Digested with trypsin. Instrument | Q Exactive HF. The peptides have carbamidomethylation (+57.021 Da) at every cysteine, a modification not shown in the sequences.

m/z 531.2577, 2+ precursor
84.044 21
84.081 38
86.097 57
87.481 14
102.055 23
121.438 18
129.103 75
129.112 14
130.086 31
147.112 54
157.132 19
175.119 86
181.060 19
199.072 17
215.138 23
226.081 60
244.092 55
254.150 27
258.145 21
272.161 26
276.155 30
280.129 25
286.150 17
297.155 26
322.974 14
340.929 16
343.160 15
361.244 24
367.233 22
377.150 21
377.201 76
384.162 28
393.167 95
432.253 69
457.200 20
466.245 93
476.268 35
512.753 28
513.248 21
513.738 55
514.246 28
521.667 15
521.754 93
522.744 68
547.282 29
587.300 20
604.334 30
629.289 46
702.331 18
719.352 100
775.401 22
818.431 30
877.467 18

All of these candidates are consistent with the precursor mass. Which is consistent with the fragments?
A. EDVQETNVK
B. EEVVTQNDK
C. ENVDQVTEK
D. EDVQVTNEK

C. Totals of matched b and y ions: 1 for A, 1 for B, 9 for C and 2 for D.

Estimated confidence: confident, 99%
Peak labels: 84.044: Imm-E-18, 84.081: Imm-K-17, 102.055: a1, 129.103: y1-18, 130.086: y1-17, 147.112: y1, 226.081: b2-18, 244.092: b2, 258.145: y2-18, 276.155: y2, 343.160: b3, 377.201: y3, 457.200: NVDQ internal, 476.268: y4, 522.744: parent-17(2+), 587.300: y5-17, 604.334: y5, 702.331: y6-17, 719.352: y6, 818.431: y7